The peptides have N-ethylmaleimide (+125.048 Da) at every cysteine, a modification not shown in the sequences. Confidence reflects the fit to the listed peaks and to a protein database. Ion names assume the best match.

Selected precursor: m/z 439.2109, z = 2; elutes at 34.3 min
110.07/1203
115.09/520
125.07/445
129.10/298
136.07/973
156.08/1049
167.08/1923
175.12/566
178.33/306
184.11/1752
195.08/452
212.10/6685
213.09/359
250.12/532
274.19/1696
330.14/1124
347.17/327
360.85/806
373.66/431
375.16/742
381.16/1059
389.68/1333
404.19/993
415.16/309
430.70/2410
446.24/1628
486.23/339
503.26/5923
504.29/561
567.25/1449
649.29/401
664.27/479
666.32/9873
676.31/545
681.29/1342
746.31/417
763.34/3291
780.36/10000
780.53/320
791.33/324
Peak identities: 274.19 -> y2 +RV, 446.24 -> y4 +GD, 503.26 -> y5 +G, 666.32 -> y6 +Y, 780.36 -> y7 +N, 212.10 -> b2 +PN, 375.16 -> b3 +Y, 486.23 -> y5-NH3, 649.29 -> y6-NH3, 763.34 -> y7-NH3, 195.08 -> b2-NH3, 415.16 -> b4-NH3, 184.11 -> a2, 347.17 -> a3, 430.70 -> prec-NH3(2+), 136.07 -> immonium Y
Matches:
1) PNYGGDRV (99%)
Modified residues: none; Monoisotopic mass: 876.4090 Da; Mass error: -2.0 ppm; Explained intensity: 72%; Bond coverage: 5 of 7; Specificity: one end was not made by the enzyme

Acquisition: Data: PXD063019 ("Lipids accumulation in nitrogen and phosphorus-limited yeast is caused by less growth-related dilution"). Species listed for the study: Yarrowia lipolytica and Rhodotorula toruloides. Experimental condition: strain: IFO0880; material: cells; method: label-free data-dependent acquisition, Orbitrap Fusion Lumos. Cleavage enzyme: trypsin. Frag. method: HCD.